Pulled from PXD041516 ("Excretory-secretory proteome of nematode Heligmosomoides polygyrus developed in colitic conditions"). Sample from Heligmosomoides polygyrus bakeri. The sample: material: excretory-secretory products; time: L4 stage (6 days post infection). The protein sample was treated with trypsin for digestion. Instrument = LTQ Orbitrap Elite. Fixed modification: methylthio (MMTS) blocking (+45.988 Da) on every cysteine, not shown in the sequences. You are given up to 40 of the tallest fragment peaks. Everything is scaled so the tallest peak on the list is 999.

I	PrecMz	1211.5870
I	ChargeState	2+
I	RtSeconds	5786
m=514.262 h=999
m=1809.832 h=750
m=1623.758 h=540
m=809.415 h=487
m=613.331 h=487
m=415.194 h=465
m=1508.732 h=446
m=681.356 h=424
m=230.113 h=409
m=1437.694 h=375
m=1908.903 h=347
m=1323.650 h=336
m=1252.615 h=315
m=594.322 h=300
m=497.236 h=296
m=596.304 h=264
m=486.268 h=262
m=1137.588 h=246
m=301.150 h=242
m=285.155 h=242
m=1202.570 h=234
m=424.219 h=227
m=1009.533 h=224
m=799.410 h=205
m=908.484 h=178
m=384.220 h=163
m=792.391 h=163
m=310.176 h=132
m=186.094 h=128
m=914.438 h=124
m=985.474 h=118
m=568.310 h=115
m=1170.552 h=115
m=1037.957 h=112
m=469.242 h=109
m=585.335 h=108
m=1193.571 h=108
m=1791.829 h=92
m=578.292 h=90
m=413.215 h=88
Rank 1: TQANVVWDANADQTVQSGLNYK, probability 99%
Mass error: +1.4 ppm | Intensity explained: 93% | Cleavages seen: 18 of 21 | Organism: Heligmosomoides polygyrus
Marked peaks:
514.26: b5
1809.83: y16
1623.76: y15
809.42: y7
613.33: b6
415.19: b4
1508.73: y14
681.36: y6
230.11: b2
1437.69: y13
1908.90: y17
1323.65: y12
1252.62: y11
594.32: y5
497.24: b5-NH3
596.30: b6-NH3
486.27: a5
1137.59: y10
301.15: b3
285.16: internal ANV
1202.57: prec-H2O²⁺
424.22: y3
1009.53: y9
799.41: b7
908.48: y8
792.39: y7-NH3
310.18: y2
914.44: b8
985.47: b9
1170.55: b11
585.34: a6
1791.83: y16-H2O
413.22: internal QANV